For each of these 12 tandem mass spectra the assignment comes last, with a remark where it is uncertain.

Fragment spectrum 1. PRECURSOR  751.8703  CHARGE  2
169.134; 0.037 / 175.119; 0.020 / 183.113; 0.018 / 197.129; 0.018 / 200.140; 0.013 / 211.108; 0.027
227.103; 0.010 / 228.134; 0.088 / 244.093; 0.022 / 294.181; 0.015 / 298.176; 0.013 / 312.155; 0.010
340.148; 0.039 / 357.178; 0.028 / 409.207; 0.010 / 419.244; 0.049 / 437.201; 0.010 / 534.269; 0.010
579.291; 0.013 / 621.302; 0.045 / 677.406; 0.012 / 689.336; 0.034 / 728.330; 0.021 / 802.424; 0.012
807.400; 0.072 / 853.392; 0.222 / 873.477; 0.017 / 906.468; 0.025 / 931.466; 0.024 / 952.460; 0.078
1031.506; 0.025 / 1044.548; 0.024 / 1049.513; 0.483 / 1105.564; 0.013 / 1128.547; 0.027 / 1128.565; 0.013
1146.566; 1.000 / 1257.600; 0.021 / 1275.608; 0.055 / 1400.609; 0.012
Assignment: LNEPPVTMSDMLR
Confidence: secure
Modifications: none
Observed mass: 1501.726 Da
Labelled peaks:
m/z 1146.566: y10
m/z 1049.513: y9
m/z 853.392: y7
m/z 228.134: b2
m/z 952.460: y8
m/z 1275.608: y11
m/z 419.244: y3
m/z 621.302: y5
m/z 340.148: b3-NH3
m/z 169.134: internal PV-CO
m/z 357.178: b3
m/z 211.108: b2-NH3
m/z 1128.547: y10-H2O
m/z 1031.506: y9-H2O
m/z 244.093: internal NE
m/z 1257.600: y11-H2O
m/z 175.119: y1
m/z 197.129: internal PV
m/z 294.181: internal PPV
m/z 200.140: a2
m/z 298.176: internal PVT
m/z 437.201: b4-NH3
m/z 227.103: internal EP
m/z 534.269: y4

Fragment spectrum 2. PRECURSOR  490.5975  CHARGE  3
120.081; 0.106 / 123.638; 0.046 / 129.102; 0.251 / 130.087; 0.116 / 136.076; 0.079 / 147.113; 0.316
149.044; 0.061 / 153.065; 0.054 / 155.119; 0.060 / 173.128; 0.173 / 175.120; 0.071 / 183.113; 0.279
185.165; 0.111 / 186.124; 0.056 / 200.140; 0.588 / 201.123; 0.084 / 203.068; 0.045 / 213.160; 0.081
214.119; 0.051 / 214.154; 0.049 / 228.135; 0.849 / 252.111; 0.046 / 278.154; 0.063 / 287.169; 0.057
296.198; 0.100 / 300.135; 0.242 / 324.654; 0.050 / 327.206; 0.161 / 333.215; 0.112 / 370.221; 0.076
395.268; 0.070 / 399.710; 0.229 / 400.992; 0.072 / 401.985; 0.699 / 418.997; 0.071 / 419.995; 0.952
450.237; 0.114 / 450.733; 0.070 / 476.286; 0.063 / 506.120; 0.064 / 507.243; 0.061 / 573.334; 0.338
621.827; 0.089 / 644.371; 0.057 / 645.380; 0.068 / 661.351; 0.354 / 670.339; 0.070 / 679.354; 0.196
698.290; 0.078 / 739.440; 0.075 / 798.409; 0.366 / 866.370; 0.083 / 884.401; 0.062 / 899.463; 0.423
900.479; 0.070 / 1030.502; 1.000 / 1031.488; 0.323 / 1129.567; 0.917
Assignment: INIVMTHNVDSVK
Confidence: secure
Modifications: none
Observed mass: 1468.771 Da
Labelled peaks:
m/z 1030.502: y9
m/z 1129.567: y10
m/z 228.135: b2
m/z 200.140: a2
m/z 899.463: y8
m/z 798.409: y7
m/z 661.351: y6
m/z 147.113: y1
m/z 129.102: y1-H2O
m/z 399.710: y7²⁺
m/z 327.206: internal NIV
m/z 130.087: y1-NH3
m/z 450.237: y8²⁺
m/z 333.215: y3
m/z 185.165: internal IV-CO
m/z 621.827: y11²⁺
m/z 213.160: internal IV
m/z 670.339: y12-NH3²⁺
m/z 507.243: y9-NH3²⁺
m/z 186.124: internal NV-CO
m/z 214.119: internal NV
m/z 252.111: internal HN
m/z 203.068: internal DS

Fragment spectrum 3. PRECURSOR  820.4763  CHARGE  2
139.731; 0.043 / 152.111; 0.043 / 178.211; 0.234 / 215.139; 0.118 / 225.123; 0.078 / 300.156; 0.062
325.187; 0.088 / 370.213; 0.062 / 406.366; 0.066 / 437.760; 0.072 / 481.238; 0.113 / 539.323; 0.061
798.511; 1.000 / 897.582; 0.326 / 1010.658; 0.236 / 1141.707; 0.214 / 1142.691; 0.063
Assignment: ELGAQMLVPLTNLLK
Confidence: probable
Modifications: none
Species: Trichoplusia ni
Observed mass: 1638.938 Da
Labelled peaks:
m/z 798.511: y7
m/z 897.582: y8
m/z 1010.658: y9
m/z 1141.707: y10
m/z 215.139: a2
m/z 481.238: b5-H2O
m/z 225.123: b2-H2O
m/z 300.156: b3
m/z 539.323: internal PLTNL

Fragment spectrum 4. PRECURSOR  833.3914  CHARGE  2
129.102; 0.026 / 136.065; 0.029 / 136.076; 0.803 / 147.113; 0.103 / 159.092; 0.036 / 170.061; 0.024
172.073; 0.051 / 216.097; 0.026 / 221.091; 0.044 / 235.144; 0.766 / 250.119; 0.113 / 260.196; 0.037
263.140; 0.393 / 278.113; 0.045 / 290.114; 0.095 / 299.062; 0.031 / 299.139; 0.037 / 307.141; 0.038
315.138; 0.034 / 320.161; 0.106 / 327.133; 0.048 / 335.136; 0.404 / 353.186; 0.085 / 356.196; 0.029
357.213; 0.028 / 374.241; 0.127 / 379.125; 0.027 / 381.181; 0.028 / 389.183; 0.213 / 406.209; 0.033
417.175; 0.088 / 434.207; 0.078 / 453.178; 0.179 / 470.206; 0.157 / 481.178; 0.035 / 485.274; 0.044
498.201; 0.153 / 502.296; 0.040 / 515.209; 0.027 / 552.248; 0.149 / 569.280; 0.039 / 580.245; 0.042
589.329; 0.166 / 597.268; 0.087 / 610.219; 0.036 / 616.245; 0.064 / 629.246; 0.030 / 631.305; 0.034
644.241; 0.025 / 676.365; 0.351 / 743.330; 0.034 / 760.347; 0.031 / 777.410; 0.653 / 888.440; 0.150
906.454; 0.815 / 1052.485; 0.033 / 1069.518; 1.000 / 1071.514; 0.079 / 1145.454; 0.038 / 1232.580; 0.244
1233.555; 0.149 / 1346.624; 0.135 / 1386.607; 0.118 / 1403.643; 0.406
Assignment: VYGNYYETSSQNIK
Confidence: secure
Modifications: none
Species: Trichoplusia ni
Observed mass: 1664.768 Da
Labelled peaks:
m/z 1069.518: y9
m/z 906.454: y8
m/z 136.076: immonium Y
m/z 235.144: a2
m/z 777.410: y7
m/z 1403.643: y12
m/z 335.136: internal YGN
m/z 263.140: b2
m/z 676.365: y6
m/z 1232.580: y10
m/z 589.329: y5
m/z 498.201: internal YGNY
m/z 888.440: y8-H2O
m/z 1346.624: y11
m/z 374.241: y3
m/z 1386.607: y12-NH3
m/z 250.119: internal NY-CO
m/z 320.161: b3
m/z 147.113: y1
m/z 417.175: b4-NH3
m/z 597.268: b5
m/z 434.207: b4
m/z 172.073: internal GN
m/z 327.133: internal YY
m/z 278.113: internal NY
m/z 221.091: internal YG
m/z 485.274: y4-NH3
m/z 580.245: b5-NH3
m/z 502.296: y4
m/z 260.196: y2
m/z 299.139: internal YY-CO
m/z 406.209: a4
m/z 1052.485: y9-NH3
m/z 356.196: internal QNI
m/z 357.213: y3-NH3
m/z 129.102: y1-H2O
m/z 216.097: internal SQ

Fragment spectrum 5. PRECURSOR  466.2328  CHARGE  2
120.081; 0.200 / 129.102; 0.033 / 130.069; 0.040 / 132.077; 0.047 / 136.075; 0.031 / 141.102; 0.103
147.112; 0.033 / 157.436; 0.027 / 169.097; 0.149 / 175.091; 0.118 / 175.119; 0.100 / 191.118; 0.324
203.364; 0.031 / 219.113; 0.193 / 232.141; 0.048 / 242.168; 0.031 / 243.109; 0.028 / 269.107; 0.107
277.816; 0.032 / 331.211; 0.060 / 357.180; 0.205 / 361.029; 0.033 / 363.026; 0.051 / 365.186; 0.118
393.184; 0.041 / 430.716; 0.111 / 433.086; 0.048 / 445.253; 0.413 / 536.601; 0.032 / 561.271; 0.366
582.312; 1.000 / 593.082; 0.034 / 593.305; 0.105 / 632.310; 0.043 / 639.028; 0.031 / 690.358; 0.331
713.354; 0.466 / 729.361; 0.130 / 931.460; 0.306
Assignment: AFMHNVGR
Confidence: secure
Modifications: none
Observed mass: 930.451 Da
Labelled peaks:
m/z 582.312: y5
m/z 713.354: y6
m/z 445.253: y4
m/z 191.118: a2
m/z 931.460: p
m/z 357.180: y6²⁺
m/z 120.081: immonium F
m/z 219.113: b2
m/z 430.716: y7²⁺
m/z 269.107: internal MH
m/z 175.119: y1
m/z 331.211: y3
m/z 232.141: y2

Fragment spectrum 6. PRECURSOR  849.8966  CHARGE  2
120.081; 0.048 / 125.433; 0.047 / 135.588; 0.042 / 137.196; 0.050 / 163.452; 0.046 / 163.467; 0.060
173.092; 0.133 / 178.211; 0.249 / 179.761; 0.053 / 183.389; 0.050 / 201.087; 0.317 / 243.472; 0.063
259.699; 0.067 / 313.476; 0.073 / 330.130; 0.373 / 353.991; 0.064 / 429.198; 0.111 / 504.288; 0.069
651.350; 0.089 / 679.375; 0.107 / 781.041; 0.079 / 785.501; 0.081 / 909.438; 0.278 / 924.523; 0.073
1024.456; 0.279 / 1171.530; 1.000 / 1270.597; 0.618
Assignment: AEEVVFDDDVEYLR
Confidence: secure
Modifications: none
Species: Trichoplusia ni
Observed mass: 1697.779 Da
Labelled peaks:
m/z 1171.530: y9
m/z 1270.597: y10
m/z 330.130: b3
m/z 201.087: b2
m/z 1024.456: y8
m/z 909.438: y7
m/z 173.092: a2
m/z 429.198: b4
m/z 679.375: y5
m/z 120.081: immonium F

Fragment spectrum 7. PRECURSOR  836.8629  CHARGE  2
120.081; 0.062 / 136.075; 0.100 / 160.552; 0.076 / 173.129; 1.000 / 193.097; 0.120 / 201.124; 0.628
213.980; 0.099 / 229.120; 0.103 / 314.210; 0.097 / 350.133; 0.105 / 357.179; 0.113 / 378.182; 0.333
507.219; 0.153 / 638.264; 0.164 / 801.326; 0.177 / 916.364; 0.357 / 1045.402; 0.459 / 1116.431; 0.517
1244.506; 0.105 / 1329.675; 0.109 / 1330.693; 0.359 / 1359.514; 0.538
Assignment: SILDQAEDYMEC(cam)AK
Confidence: secure
Modifications: carbamidomethylation on C12
Species: Trichoplusia ni
Observed mass: 1671.711 Da
Labelled peaks:
m/z 173.129: a2
m/z 201.124: b2
m/z 1359.514: y11
m/z 1116.431: y9
m/z 1045.402: y8
m/z 916.364: y7
m/z 378.182: y3
m/z 801.326: y6
m/z 638.264: y5
m/z 507.219: y4
m/z 357.179: internal LDQ
m/z 1244.506: y10
m/z 229.120: internal LD
m/z 136.075: immonium Y
m/z 314.210: b3

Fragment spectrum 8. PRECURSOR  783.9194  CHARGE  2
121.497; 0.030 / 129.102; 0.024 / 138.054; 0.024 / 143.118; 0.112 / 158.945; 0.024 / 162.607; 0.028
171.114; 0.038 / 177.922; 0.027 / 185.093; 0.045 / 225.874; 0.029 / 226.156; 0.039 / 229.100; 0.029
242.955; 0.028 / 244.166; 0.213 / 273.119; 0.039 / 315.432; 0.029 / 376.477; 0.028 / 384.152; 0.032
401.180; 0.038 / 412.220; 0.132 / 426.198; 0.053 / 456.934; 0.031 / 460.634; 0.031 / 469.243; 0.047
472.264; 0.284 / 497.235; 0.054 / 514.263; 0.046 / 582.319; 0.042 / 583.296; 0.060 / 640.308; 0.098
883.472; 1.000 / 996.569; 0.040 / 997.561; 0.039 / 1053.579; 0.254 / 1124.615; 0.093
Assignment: GITGNAGIPAVQPM(ox)PK
Confidence: favoured
Next best: GITGNAGIP(ox)AVQPMPK - outside chance
Species: Trichoplusia ni
Observed mass: 1565.824 Da
Labelled peaks (top candidate):
m/z 883.472: y8
m/z 1053.579: y10
m/z 244.166: y2
m/z 143.118: a2
m/z 1124.615: y11
m/z 497.235: b6-NH3
m/z 426.198: b5-NH3
m/z 514.263: b6
m/z 273.119: internal TGN
m/z 226.156: y2-H2O
m/z 171.114: b2
m/z 129.102: y1-H2O

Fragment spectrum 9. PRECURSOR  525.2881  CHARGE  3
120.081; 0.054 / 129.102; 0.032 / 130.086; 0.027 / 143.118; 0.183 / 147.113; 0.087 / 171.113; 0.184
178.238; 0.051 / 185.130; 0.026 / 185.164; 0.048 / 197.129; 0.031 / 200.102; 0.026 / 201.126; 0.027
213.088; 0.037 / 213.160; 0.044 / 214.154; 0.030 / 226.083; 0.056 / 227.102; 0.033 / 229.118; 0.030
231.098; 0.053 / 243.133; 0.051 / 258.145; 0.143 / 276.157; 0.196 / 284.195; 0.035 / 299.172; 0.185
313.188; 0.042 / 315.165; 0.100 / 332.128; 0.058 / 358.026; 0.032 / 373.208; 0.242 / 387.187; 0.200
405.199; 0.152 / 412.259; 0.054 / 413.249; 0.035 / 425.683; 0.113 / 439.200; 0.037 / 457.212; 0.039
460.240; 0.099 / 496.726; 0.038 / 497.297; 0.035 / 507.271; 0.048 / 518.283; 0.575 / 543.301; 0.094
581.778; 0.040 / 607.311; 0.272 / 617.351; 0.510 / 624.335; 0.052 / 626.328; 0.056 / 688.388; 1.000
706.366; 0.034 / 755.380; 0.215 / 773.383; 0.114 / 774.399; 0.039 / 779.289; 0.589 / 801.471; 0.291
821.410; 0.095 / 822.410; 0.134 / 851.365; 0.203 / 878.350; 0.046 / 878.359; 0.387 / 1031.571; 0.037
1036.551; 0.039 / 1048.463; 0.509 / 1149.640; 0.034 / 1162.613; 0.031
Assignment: VAQLMTEIAVLEEK
Confidence: secure
Modifications: none
Species: Trichoplusia ni
Observed mass: 1572.842 Da
Labelled peaks:
m/z 688.388: y6
m/z 518.283: y4
m/z 617.351: y5
m/z 801.471: y7
m/z 755.380: b7-H2O
m/z 387.187: y3-H2O
m/z 276.157: y2
m/z 299.172: b3
m/z 171.113: b2
m/z 143.118: a2
m/z 405.199: y3
m/z 258.145: y2-H2O
m/z 773.383: b7
m/z 543.301: b5
m/z 147.113: y1
m/z 626.328: b6-H2O
m/z 412.259: b4
m/z 231.098: internal TE
m/z 243.133: internal EI
m/z 507.271: y9-H2O²⁺
m/z 185.164: internal VL-CO
m/z 213.160: internal VL
m/z 313.188: internal AQL
m/z 213.088: internal TE-H2O
m/z 1031.571: y9
m/z 284.195: internal IAV
m/z 129.102: y1-H2O
m/z 1162.613: y10
m/z 130.086: y1-NH3
m/z 185.130: internal IA
m/z 200.102: internal AQ

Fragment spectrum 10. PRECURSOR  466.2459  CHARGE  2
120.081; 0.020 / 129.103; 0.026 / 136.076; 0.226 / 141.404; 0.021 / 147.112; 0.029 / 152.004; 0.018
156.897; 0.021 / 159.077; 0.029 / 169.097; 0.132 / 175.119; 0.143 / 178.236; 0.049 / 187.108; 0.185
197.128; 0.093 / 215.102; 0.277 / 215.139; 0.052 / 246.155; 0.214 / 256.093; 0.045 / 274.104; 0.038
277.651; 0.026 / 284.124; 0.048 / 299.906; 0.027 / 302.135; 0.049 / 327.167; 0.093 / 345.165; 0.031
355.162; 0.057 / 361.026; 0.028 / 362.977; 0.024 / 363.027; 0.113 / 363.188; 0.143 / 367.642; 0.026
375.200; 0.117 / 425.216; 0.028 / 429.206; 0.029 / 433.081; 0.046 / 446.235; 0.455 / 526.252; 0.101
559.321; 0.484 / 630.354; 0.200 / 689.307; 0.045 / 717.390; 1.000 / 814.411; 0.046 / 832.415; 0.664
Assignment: VDSALAEAR
Confidence: secure
Modifications: none
Observed mass: 930.477 Da
Labelled peaks:
m/z 717.390: y7
m/z 832.415: y8
m/z 559.321: y5
m/z 446.235: y4
m/z 215.102: b2
m/z 246.155: y2
m/z 630.354: y6
m/z 187.108: a2
m/z 175.119: y1
m/z 375.200: y3
m/z 355.162: b4-H2O
m/z 302.135: b3
m/z 284.124: b3-H2O
m/z 814.411: y8-H2O
m/z 256.093: internal DSA-H2O
m/z 274.104: internal DSA
m/z 159.077: internal SA
m/z 429.206: y4-NH3

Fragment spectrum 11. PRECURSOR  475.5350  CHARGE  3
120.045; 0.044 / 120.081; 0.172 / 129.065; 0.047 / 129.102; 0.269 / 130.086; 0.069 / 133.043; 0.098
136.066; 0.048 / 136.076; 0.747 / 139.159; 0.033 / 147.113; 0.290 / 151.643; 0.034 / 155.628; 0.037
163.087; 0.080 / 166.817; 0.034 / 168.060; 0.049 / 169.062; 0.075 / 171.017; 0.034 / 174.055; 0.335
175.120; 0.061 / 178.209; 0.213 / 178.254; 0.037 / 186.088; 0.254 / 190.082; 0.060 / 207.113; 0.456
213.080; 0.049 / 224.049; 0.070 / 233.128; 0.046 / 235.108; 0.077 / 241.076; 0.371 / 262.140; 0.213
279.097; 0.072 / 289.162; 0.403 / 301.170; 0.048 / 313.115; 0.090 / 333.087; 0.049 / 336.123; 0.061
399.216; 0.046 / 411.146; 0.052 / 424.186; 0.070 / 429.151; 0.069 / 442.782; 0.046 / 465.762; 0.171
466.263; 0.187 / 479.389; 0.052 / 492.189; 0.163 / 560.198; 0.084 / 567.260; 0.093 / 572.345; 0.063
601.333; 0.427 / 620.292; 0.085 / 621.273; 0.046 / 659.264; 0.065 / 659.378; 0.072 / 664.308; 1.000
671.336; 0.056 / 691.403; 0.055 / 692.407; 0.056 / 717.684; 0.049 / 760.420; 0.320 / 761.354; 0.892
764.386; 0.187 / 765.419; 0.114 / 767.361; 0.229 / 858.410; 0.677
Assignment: AYDGC(cam)PPPYDNR
Confidence: secure
Modifications: carbamidomethylation on C5
Observed mass: 1423.583 Da
Labelled peaks:
m/z 664.308: y5
m/z 761.354: y6
m/z 136.076: immonium Y
m/z 858.410: y7
m/z 207.113: a2
m/z 289.162: y2
m/z 133.043: immonium C(cam)
m/z 567.260: y4
m/z 235.108: b2
m/z 279.097: internal YD
m/z 175.120: y1
m/z 333.087: internal DGC(cam)

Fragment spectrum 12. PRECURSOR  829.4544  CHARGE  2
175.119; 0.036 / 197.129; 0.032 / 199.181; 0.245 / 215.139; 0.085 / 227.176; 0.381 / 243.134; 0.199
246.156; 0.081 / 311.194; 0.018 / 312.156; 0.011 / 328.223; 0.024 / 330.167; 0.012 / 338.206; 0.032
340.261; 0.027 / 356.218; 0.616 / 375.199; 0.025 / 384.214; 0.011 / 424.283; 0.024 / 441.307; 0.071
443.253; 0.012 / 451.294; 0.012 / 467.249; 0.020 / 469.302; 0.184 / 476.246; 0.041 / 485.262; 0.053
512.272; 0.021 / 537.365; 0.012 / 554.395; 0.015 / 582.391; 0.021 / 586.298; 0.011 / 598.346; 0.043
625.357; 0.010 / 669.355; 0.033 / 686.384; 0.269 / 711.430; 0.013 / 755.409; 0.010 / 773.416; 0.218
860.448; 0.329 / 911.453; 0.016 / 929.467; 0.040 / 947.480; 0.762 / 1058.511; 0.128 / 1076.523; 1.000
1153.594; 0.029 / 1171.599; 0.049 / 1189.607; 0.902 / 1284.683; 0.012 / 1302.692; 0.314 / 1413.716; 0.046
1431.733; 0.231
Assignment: ILEILESSSPLTEAR
Confidence: secure
Modifications: none
Species: Trichoplusia ni
Observed mass: 1656.894 Da
Labelled peaks:
m/z 1076.523: y10
m/z 1189.607: y11
m/z 947.480: y9
m/z 356.218: b3
m/z 227.176: b2
m/z 860.448: y8
m/z 1302.692: y12
m/z 686.384: y6
m/z 199.181: a2
m/z 1431.733: y13
m/z 773.416: y7
m/z 243.134: internal LE
m/z 469.302: b4
m/z 1058.511: y10-H2O
m/z 215.139: internal LT
m/z 246.156: y2
m/z 441.307: a4
m/z 485.262: internal EILE
m/z 1171.599: y11-H2O
m/z 1413.716: y13-H2O
m/z 476.246: y4
m/z 929.467: y9-H2O
m/z 175.119: y1
m/z 669.355: y6-NH3
m/z 338.206: b3-H2O
m/z 197.129: internal LT-H2O
m/z 375.199: y3
m/z 328.223: a3
m/z 512.272: internal PLTEA
m/z 582.391: b5
m/z 554.395: a5
m/z 711.430: b6
m/z 330.167: internal LES
m/z 451.294: b4-H2O
m/z 443.253: internal ILES
m/z 1284.683: y12-H2O
m/z 586.298: y11-H2O²⁺
m/z 312.156: internal LES-H2O
m/z 755.409: y7-H2O

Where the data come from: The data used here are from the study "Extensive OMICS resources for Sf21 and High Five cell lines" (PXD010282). The study's record names Spodoptera frugiperda and Trichoplusia ni. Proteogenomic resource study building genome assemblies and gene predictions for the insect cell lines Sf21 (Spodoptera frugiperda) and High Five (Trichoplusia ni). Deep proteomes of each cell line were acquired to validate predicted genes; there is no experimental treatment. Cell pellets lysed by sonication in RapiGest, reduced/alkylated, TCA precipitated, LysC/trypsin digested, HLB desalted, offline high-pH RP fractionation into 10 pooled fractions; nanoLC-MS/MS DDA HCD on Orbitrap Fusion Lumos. Proteins were cut into peptides with trypsin. Multiply charged fragments may be listed at their singly charged m/z, since the data were charge-deconvoluted.